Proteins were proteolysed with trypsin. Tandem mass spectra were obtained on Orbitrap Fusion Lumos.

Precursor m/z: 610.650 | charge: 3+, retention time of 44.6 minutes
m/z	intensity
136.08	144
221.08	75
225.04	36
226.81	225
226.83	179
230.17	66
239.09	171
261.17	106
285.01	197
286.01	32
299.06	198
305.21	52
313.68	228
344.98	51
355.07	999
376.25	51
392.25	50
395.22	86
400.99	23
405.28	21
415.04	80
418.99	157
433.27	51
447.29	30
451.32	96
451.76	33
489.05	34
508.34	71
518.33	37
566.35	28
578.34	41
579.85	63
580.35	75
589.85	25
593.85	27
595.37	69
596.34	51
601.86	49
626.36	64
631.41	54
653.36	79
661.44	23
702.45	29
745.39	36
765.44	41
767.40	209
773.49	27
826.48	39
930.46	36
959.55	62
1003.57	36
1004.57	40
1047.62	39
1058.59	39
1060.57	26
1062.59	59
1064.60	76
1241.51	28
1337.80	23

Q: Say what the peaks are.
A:
- Imm-Y, 136.08
- whole tag, 305.21
- a2+, 405.28
- b2+, 433.27
- y1+, 451.32
- y2+, 508.34
- y3+, 595.37
- b3+, 596.34
- b4+, 653.36
- y5-CH4SO+, 765.44
- b5+, 767.40
- b6+, 930.46

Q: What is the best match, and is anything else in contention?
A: (tmtpro)-GAYGNYASM(ox)SGK(tmtpro) (confidence 98%)

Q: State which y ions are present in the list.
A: y1, y2 and y3.

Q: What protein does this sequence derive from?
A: Uncharacterized protein (Bd1160, Q6MNS7), residues 191 to 202.

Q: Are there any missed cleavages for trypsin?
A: There are none.